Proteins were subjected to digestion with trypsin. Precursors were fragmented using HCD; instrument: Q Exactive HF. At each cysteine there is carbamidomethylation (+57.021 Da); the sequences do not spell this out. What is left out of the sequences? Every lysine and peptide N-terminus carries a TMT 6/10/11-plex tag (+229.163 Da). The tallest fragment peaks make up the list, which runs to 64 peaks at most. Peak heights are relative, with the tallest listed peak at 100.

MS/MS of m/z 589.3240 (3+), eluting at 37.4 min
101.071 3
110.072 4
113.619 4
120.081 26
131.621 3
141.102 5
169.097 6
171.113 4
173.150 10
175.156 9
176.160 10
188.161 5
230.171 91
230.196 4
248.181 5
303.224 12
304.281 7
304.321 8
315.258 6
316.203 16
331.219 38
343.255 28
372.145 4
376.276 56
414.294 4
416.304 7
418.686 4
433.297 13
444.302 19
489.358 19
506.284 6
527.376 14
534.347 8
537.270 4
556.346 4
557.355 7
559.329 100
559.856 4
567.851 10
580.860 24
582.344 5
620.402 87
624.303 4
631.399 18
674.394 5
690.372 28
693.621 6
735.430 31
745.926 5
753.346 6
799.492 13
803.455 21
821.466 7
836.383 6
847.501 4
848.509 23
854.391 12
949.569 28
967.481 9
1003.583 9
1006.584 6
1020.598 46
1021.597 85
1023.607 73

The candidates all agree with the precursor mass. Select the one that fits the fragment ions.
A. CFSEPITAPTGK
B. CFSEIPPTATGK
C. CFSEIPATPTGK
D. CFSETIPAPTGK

It's D: CFSETIPAPTGK.

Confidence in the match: high, 99%
Ions assigned: 120.081 F immonium, 230.171 cleaved tag, 316.203 y4²⁺, 376.276 y1, 433.297 y2, 534.347 y3, 537.270 b2, 624.303 b3, 631.399 y4, 753.346 b4, 799.492 y6, 836.383 b5-H2O, 854.391 b5, 967.481 b6